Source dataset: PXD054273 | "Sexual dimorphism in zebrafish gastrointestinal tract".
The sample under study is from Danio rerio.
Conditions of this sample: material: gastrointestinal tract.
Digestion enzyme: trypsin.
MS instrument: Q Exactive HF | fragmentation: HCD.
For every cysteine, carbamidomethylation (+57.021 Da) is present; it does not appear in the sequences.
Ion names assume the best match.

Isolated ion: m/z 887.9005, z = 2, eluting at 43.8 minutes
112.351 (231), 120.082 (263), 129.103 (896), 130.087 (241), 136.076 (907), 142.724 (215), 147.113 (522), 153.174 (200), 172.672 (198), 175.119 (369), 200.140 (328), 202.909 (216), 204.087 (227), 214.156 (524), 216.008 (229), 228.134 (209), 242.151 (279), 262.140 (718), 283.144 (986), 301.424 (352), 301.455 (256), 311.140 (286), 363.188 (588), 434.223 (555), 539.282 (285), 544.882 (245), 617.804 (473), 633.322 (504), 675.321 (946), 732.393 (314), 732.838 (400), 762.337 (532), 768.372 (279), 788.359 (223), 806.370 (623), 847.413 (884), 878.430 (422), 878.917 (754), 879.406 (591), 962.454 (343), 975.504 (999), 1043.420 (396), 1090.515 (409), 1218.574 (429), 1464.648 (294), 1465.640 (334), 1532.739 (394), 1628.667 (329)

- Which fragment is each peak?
  147.113 [y1 +K] | 262.140 [y2 +D] | 363.188 [y3 +T] | 434.223 [y4 +A] | 633.322 [y6 +AQ] | 732.393 [y7 +V] | 847.413 [y8 +D] | 975.504 [y9 +K] | 617.804 [y11²⁺ +CV] | 675.321 [y12²⁺ +D] | 1464.648 [y13 +D] | 732.838 [y13²⁺] | 806.370 [y14²⁺ +F] | 311.140 [b2 +YF] | 1043.420 [b8] | 1628.667 [b14] | 129.103 [y1-H2O] | 130.087 [y1-NH3] | 283.144 [a2] | 120.082 [Imm-F] | 136.076 [Imm-Y] | 1465.640 [y13 M+1]

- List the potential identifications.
  YFDDCVKDVAQATDK [firm, 99%]

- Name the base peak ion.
  Peak at m/z 975.504, assigned y9: the last 9 residues (KDVAQATDK), charge 1+.

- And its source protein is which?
  IgGFc-binding protein (si:dkey-65b12.6, A0A8M6YYG1), residues 1453 to 1467.

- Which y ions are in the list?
  y1, y2, y3, y4, y6, y7, y8, y9, y11, y12, y13 and y14.